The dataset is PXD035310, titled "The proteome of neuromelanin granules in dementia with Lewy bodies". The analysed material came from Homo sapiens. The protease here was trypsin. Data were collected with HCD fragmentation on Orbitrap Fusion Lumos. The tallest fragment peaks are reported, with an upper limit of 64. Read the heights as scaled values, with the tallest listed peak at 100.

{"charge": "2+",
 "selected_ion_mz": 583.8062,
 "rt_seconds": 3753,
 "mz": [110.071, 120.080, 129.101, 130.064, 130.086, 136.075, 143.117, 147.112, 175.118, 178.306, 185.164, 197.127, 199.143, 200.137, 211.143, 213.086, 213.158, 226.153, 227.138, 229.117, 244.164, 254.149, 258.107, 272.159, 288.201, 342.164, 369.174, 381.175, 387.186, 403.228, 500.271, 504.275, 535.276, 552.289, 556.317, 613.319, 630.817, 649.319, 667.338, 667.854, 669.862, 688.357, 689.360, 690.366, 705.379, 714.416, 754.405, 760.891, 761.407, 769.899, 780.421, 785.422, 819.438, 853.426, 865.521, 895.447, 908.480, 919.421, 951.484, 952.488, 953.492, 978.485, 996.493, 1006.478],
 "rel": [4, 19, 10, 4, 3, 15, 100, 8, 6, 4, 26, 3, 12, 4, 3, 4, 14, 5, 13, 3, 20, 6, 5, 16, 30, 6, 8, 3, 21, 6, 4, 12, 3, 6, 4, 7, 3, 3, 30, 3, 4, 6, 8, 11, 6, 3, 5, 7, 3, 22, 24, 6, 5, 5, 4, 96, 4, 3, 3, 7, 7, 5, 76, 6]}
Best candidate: [Carbamidomethyl]-ITDLYTDLR, probability 0.80
Fragment ions:
immonium Y	136.075
a1	143.117
y1	175.118
int(DL)	229.117
a2	244.164
b2-H2O	254.149
b2	272.159
y2	288.201
b3-H2O	369.174
b3	387.186
y3	403.228
b4	500.271
y4	504.275
y5	667.338
y6	780.421
y7	895.447
y8-H2O	978.485
y8	996.493